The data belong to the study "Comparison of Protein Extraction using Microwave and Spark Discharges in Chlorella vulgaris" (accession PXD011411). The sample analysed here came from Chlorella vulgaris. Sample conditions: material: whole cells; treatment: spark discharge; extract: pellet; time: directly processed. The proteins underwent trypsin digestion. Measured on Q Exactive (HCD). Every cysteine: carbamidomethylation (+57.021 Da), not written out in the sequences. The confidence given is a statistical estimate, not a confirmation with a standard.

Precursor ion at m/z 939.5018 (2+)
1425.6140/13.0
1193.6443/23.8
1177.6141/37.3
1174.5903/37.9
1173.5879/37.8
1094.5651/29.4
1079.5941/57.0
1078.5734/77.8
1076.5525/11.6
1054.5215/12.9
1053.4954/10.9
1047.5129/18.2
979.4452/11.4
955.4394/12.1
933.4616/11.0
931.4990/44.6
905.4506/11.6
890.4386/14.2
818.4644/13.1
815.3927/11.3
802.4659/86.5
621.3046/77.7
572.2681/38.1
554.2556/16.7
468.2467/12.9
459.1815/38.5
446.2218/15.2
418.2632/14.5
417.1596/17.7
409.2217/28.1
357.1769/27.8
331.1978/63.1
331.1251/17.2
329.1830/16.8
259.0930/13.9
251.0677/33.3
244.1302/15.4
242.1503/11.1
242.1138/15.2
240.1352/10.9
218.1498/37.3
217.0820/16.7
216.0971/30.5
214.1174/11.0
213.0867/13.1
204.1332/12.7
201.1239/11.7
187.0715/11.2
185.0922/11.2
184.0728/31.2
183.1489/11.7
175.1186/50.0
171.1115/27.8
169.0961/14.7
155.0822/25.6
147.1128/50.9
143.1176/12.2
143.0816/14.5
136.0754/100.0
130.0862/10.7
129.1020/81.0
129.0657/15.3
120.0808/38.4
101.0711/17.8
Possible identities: no reliable match
Precursor neutral mass: 1876.989 Da